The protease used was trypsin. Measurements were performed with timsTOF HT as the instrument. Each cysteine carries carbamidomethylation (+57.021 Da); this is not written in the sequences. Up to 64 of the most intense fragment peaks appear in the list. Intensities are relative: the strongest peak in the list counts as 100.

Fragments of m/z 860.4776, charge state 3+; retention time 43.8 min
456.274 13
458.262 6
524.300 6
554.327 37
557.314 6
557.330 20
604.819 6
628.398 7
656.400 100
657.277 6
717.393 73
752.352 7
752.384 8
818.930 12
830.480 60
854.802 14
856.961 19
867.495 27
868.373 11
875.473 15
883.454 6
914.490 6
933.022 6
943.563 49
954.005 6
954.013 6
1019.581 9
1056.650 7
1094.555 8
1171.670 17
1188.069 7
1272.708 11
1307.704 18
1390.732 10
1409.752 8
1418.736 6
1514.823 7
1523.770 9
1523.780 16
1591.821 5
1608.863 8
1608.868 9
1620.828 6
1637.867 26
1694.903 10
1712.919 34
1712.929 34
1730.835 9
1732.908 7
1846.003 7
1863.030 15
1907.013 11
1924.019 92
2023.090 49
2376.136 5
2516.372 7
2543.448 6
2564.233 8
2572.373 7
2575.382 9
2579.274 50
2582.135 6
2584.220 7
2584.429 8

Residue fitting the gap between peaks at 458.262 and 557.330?
A gap of 99.068 fits valine (V), residue mass 99.068.

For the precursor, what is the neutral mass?
Computed: 2578.411 Da. Method: (m/z − 1.00728) × 3.

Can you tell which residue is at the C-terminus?
Residue: lysine (K).

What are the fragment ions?
b6 at 656.400, y17 at 1924.019, y6 at 717.393, y7 at 830.480, y8 at 943.563, y18 at 2023.090, y5 at 554.327, y15 at 1712.919, b8 at 867.495, b5 at 557.330, y15^2+ at 856.961, b12 at 1307.704, y10 at 1171.670, b16^2+ at 875.473, b17 at 1863.030, precursor-NH3^3+ at 854.802, b15^2+ at 818.930, y17-NH3 at 1907.013, y11 at 1272.708, y15-H2O at 1694.903, b13-H2O at 1390.732, b14 at 1523.770, y13 at 1514.823, b16-NH3 at 1732.908, b17-NH3 at 1846.003, y9 at 1056.650, b4 at 458.262, b10-H2O^2+ at 524.300, y17-NH3^2+ at 954.005

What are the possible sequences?
ISKQ[Deamidated]VVPNPTNQTDILIYPNPVK
Posterior probability: 95%

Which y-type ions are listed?
y5, y6, y7, y8, y9, y10, y11, y13, y15, y17 and y18.